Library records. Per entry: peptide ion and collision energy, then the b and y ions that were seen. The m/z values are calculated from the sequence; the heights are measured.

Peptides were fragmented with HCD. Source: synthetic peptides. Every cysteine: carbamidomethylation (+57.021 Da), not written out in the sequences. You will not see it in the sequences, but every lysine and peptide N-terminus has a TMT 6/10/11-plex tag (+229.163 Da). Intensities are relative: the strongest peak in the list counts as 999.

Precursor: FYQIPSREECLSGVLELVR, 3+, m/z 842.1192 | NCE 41
175.119,999 "y1"
274.187,100 "y2"
377.239,400 "b1"
387.271,330 "y3"
516.314,80 "y4"
540.302,390 "b2"
561.319,50 "b7^2"
625.840,30 "b8^2"
629.398,120 "y5"
668.361,969 "b3"
690.361,90 "b9^2"
728.466,50 "y6"
770.377,160 "b10^2"
781.445,509 "b4"
785.488,180 "y7"
826.919,80 "b11^2"
870.435,130 "b12^2"
872.520,360 "y8"
898.946,569 "b13^2"
928.999,70 "y16^2"
948.480,280 "b14^2"
965.529,70 "b6"
985.604,170 "y9"
993.028,60 "y17^2"
1005.022,110 "b15^2"
1069.543,120 "b16^2"
1074.560,130 "y18^2"
1145.635,200 "y10"
1175.619,80 "b18^2"
1274.677,120 "y11"
1403.720,90 "y12"

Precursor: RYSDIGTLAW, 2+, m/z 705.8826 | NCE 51
205.097,660 "y1"
276.134,113 "y2"
386.271,354 "b1"
432.742,64 "b5^2"
461.253,113 "b6^2"
549.335,64 "b2"
636.367,209 "b3"
751.394,999 "b4"
864.478,81 "b5"
921.499,177 "b6"

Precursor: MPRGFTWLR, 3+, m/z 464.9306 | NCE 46
175.119,999 "y1"
288.203,170 "y2"
307.686,130 "b3^2"
336.197,50 "b4^2"
361.211,849 "b1"
409.731,50 "b5^2"
458.263,70 "b2"
460.255,110 "b6^2"
468.264,10 "y7^2"
474.282,180 "y3"
516.791,60 "y8^2"
553.294,10 "b7^2"
575.330,210 "y4"
722.398,50 "y5"
779.420,240 "y6"
919.502,90 "b6"

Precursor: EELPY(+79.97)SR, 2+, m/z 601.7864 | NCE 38
175.119,450 "y1"
262.151,70 "y2"
301.620,10 "y4^2"
359.213,300 "b1"
488.255,659 "b2"
505.181,30 "y3"
601.339,999 "b3"
698.392,50 "b4"
715.317,310 "y5"
844.360,100 "y6"
941.422,90 "b5"

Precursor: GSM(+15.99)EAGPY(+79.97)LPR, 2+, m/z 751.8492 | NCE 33
175.119,480 "y1"
272.172,999 "y2"
287.192,340 "b1"
374.224,380 "b2"
385.256,140 "y3"
521.259,160 "b3"
650.302,659 "b4"
721.339,689 "b5"
725.338,410 "y5"
778.360,440 "b6"
782.360,959 "y6"
853.397,819 "y7"
982.439,200 "y8"
1118.443,190 "b8"
1216.507,90 "y10"
1231.527,390 "b9"
1328.579,140 "b10"

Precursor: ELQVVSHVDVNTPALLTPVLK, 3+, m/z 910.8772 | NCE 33
359.213,44 "b1"
376.276,311 "y1"
472.297,22 "b2"
489.360,155 "y2"
511.795,244 "b7^2"
561.329,266 "b8^2"
588.428,44 "y3"
600.355,67 "b3"
618.843,843 "b9^2"
668.377,355 "b10^2"
685.481,999 "y4"
699.424,111 "b4"
725.399,444 "b11^2"
775.922,377 "b12^2"
786.529,422 "y5"
798.492,155 "b5"
859.967,333 "b14^2"
885.524,178 "b6"
899.613,244 "y6"
916.509,200 "b15^2"
973.051,67 "b16^2"
1012.697,89 "y7"
1022.583,67 "b7"
1023.575,67 "b17^2"
1083.734,44 "y8"
1121.652,44 "b8"
1180.787,333 "y9"
1236.679,67 "b9"
1281.834,44 "y10"
1335.747,22 "b10"
1550.838,44 "b12"